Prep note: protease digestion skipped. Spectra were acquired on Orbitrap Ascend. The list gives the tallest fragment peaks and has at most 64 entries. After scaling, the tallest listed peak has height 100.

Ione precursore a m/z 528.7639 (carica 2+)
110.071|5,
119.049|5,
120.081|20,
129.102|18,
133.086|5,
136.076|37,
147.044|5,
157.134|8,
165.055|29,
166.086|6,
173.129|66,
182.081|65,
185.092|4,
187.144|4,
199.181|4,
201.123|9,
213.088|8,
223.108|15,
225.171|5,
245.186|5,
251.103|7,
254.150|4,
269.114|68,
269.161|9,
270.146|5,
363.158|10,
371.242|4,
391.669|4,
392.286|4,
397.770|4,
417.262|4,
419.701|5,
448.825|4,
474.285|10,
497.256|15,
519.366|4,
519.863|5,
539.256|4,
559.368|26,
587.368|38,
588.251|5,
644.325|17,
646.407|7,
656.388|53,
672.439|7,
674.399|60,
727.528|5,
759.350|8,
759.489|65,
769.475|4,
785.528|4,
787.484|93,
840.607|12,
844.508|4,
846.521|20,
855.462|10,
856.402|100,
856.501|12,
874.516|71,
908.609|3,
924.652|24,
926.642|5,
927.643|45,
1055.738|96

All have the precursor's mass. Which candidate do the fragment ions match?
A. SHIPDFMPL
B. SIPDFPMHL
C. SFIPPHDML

Final answer: B, SIPDFPMHL.

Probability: 0.99
Annotated peaks: immonium H 110.071, immonium F 120.081, a2 173.129, b2 201.123, y2 269.161, y7-18(2+) 419.701, y4 497.256, y5 644.325, y6 759.350, y7 856.402